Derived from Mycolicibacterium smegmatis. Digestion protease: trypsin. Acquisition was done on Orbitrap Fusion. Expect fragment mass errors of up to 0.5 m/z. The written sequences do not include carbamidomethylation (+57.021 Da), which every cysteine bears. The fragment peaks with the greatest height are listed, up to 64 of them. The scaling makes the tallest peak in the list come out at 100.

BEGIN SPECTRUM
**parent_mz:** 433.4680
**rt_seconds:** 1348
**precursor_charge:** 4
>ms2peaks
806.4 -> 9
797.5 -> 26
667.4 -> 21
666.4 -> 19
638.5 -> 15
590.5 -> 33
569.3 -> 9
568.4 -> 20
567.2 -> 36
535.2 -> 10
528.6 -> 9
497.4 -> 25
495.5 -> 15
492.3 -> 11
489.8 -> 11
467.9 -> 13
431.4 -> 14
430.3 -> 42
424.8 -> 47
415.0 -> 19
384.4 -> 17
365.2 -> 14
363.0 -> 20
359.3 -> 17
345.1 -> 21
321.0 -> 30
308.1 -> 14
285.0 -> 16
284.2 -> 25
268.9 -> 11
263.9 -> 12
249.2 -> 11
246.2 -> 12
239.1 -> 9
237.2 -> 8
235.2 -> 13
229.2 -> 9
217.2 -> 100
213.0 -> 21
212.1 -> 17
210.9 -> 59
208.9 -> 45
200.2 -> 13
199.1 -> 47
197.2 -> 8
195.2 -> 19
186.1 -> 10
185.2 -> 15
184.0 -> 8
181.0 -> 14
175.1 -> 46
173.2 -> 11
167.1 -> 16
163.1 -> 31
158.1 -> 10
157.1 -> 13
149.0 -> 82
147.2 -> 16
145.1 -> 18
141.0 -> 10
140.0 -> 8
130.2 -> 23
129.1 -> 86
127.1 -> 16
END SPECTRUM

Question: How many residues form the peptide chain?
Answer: Peptide length = 17 residues.

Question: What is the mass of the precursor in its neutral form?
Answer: Result 1729.843 Da; calc: (m/z − 1.00728) × 4.

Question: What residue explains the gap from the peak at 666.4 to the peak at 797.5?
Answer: With a residue mass of 131.0, methionine (M) matches the gap of 131.1.

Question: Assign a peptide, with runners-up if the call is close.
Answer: {"GATQGHSGTHMVHAALR": "99%"}

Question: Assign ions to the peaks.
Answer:
129.1  b2
157.1  y1-H2O
175.1  y1
359.3  y3
430.3  y4
431.4  y4 M+1
467.9  b10^2 or y8^2
535.2  b6-NH3 or y15^3
567.2  y5
590.5  y11^2
666.4  y6
797.5  y7

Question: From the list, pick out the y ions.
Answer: y1, y3, y4, y5, y6, y7 and y11.